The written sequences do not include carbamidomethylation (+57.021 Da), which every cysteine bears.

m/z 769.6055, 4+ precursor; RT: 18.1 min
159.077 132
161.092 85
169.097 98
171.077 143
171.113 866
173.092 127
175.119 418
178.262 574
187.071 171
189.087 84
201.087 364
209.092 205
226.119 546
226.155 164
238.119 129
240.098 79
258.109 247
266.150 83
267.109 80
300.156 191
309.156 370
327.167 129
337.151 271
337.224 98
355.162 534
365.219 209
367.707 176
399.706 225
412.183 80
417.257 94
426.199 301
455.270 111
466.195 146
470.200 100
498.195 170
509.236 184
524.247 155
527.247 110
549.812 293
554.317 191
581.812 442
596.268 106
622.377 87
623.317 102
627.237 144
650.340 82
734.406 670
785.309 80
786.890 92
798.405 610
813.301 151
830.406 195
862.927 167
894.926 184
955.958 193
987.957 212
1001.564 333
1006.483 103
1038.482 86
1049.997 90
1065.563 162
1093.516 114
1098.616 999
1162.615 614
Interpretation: VAEPGAEATSSTGEESGSEHPPAVPM(ox)HNKR
Probability correct: 90%
Elemental formula: C126H199N39O49S
Calculated monoisotopic mass: 3074.4000 Da
Error: -2.3 ppm
Matched intensity: 66%
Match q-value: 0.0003
Protein: Ribosomal RNA processing protein 1 homolog B (RRP1B, Q14684)
Taxon: Homo sapiens
Precursor neutral mass: 3074.393 Da
Residues the ladder does not order: V1-A2, P4-S11, G13-E14, G17-E19, P22-V24, P25-M26, N28-K29
What each peak is:
| m/z | ion |
|---|---|
| 175.119 | y1 |
| 417.257 | y3 |
| 554.317 | y4 |
| 798.405 | y6 |
| 399.706 | y6^2+ |
| 1065.563 | y9 |
| 1162.615 | y10 |
| 581.812 | y10^2+ |
| 650.340 | y11^2+ |
| 786.890 | y14^2+ |
| 830.406 | y15^2+ |
| 894.926 | y16^2+ |
| 987.957 | y18^2+ |
| 1038.482 | y19^2+ |
| 171.113 | b2 |
| 300.156 | b3 |
| 734.406 | y6-CH4SO |
| 367.707 | y6-CH4SO^2+ |
| 1001.564 | y9-CH4SO |
| 1098.616 | y10-CH4SO |
| 549.812 | y10-CH4SO^2+ |
| 862.927 | y16-CH4SO^2+ |
| 955.958 | y18-CH4SO^2+ |
| 1006.483 | y19-CH4SO^2+ |
| 226.119 | internal PGA |
| 240.098 | internal GAE-H2O |
| 258.109 | internal GAE |
| 266.150 | internal PPA |
| 355.162 | internal AEPG |
| 365.219 | internal PPAV |
| 426.199 | internal PGAEA |
| 527.247 | internal PGAEAT |

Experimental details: The specimen is from Homo sapiens. The sample: strain: HEK293T expressing RUNX1-Clu-Myc; genotype: overexpression of RUNX1-Clu-Myc; treatment: MG132 then Lanatoside C; dose: MG132 5 µM; time: MG132 1 h, then Lanatoside C 6 h. Digestion of the proteins employed trypsin. Acquisition details: instrument Orbitrap Fusion Lumos, fragmentation HCD.